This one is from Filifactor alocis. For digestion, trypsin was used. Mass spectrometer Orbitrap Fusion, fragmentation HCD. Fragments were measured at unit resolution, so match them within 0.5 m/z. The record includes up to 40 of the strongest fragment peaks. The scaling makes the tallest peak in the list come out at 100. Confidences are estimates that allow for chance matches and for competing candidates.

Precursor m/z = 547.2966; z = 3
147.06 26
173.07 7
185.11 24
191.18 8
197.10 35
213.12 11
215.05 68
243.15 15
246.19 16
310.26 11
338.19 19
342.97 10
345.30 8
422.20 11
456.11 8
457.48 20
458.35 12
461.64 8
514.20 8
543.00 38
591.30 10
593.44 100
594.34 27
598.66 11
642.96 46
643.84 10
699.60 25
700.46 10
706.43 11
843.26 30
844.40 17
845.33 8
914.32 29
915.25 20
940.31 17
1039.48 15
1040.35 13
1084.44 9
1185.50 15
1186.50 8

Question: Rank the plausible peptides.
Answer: EIIVTGIAHDMDVVK [0.99]

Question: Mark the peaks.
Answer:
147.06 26 y1
173.07 7 y3++
185.11 24 none
191.18 8 none
197.10 35 none
213.12 11 none
215.05 68 a2
243.15 15 b2
246.19 16 y2
310.26 11 none
338.19 19 b3-H2O
342.97 10 none
345.30 8 y3
422.20 11 y7++
456.11 8 none
457.48 20 y8++
458.35 12 none
461.64 8 none
514.20 8 y9++
543.00 38 y10++
591.30 10 y5
593.44 100 y11++
594.34 27 none
598.66 11 none
642.96 46 y12++
643.84 10 none
699.60 25 y13++
700.46 10 none
706.43 11 y6
843.26 30 y7
844.40 17 y7 iso1
845.33 8 none
914.32 29 y8
915.25 20 y8 iso1
940.31 17 none
1039.48 15 none
1040.35 13 none
1084.44 9 y10
1185.50 15 y11
1186.50 8 y11 iso1

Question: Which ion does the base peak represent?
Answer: m/z 593.44: y11++, the last 11 residues (TGIAHDMDVVK), charge 2+.

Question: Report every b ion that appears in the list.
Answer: b2.